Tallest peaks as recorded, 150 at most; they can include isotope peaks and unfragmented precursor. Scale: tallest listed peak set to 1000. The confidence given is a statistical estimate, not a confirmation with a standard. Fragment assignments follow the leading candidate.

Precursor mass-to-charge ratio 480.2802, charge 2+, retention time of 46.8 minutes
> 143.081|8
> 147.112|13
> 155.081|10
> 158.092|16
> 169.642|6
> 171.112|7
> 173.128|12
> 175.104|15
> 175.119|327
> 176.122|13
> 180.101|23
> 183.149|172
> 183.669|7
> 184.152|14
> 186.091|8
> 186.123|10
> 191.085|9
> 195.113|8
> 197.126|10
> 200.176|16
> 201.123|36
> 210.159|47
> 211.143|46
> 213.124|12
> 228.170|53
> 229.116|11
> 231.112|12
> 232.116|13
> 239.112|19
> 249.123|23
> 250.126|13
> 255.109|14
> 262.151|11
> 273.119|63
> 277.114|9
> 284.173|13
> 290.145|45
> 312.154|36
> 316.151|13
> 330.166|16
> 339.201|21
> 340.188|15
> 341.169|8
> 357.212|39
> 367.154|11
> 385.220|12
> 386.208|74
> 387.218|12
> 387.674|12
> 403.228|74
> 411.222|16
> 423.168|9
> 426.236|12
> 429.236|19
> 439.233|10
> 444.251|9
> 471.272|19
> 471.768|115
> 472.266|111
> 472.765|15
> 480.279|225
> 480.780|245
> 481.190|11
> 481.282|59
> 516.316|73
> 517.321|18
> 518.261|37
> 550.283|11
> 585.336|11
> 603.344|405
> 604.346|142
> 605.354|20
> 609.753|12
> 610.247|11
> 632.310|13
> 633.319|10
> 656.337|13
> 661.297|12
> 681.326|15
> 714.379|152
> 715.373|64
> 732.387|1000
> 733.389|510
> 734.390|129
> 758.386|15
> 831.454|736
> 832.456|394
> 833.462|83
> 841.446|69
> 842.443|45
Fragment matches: 158.092 is y1-NH3 | 173.128 is SI-CO internal | 175.119 is y1 | 176.122 is y1+i | 200.176 is a2 | 201.123 is SI internal | 210.159 is b2-H2O | 211.143 is b2-NH3 | 228.170 is b2 | 229.116 is VE internal | 273.119 is y2-NH3 | 290.145 is y2 | 312.154 is ESI-H2O internal | 316.151 is VES internal | 330.166 is ESI internal | 339.201 is b3-H2O | 340.188 is b3-NH3 | 357.212 is b3 | 385.220 is y3-H2O | 403.228 is y3 | 426.236 is b4-H2O | 429.236 is VESI internal | 471.272 is precursor-H2O²⁺ | 471.768 is precursor-NH3²⁺ | 472.266 is precursor-NH3²⁺+i | 472.765 is precursor-NH3²⁺+2i | 480.279 is precursor²⁺ | 480.780 is precursor²⁺+i | 481.282 is precursor²⁺+2i | 516.316 is y4 | 517.321 is y4+i | 585.336 is y5-H2O | 603.344 is y5 | 604.346 is y5+i | 605.354 is y5+2i | 714.379 is y6-H2O | 732.387 is y6 | 733.389 is y6+i | 734.390 is y6+2i | 831.454 is y7 | 832.456 is y7+i | 833.462 is y7+2i
Peptide matches:
1. KVESIIDR (prob. 0.50)
2. KVESILDR (prob. 0.45)
These differ only by I and L, which have the same mass.
Observed mass: 958.546 Da

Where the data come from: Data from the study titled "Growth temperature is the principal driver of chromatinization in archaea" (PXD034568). Anaerobic 10-day cultures pelleted; PreOmics iST kit lysis, sonication, Trypsin/LysC digestion; 100 µg loaded. Label-free DDA on Q Exactive with nano- or micro-flow C18 LC, positive mode, HCD top-12/top-10. Recorded for this sample: organism: Methanomassiliicoccus luminyensis; strain: DSM 25720; material: cells; extract: whole cell extract; time: 10 days growth. For digestion, trypsin was used. Acquired on Q Exactive with HCD.